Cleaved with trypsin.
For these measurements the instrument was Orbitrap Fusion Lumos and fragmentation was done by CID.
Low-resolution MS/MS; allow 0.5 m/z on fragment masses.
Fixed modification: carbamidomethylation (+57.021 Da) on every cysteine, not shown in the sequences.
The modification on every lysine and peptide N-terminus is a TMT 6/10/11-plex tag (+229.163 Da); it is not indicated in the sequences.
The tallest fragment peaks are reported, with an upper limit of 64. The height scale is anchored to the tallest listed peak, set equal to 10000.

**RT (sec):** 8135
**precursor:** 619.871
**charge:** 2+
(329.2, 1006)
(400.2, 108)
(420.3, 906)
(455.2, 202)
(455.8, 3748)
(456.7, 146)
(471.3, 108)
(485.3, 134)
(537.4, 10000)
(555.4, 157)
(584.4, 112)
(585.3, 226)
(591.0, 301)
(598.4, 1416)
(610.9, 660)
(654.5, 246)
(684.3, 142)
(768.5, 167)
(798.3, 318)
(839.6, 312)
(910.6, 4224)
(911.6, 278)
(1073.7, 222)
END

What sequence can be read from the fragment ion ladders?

In neutral form, the 2+ precursor at m/z 619.871 has a mass of 1237.727 Da.

Start at 19.018 (water plus a proton) and follow the y series from the C-terminus:
y2 329.2: +310.2 = a gap, perhaps F + Y, or M(+15.99) + Y
y3 400.2: +71.0 = A
y5 585.3: +185.1 = a gap, perhaps A + N, or G + Q
The last y ion falls 653.4 short of MH+, which corresponds to a gap of unknown composition

Here is the b series, read from the N-terminus and starting from a proton (1.007):
b 555.4: +554.4 = a gap of unknown composition
b 654.5: +99.1 = V
b 768.5: +114.0 = N
b 839.6: +71.1 = A
b 910.6: +71.0 = A
b 1073.7: +163.1 = Y
Whole peptide (MH+, less water) minus the last b ion: 147.0 = F

The steps fix <554.4>VNAAYF, where a mass stands for residues that they leave open.

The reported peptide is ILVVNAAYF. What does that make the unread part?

- (+229.16)-ILV: calculated 554.399, observed 554.4
Whole peptide: calculated 1237.727 Da, measured 1237.727.

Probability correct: 0.99
Ion assignments:
y2	329.2
y3	400.2
b3-18	537.4
b3	555.4
y5	585.3
precursor-18^2+	610.9
b4	654.5
b5	768.5
b6	839.6
b7	910.6
b7 M+1	911.6
b8	1073.7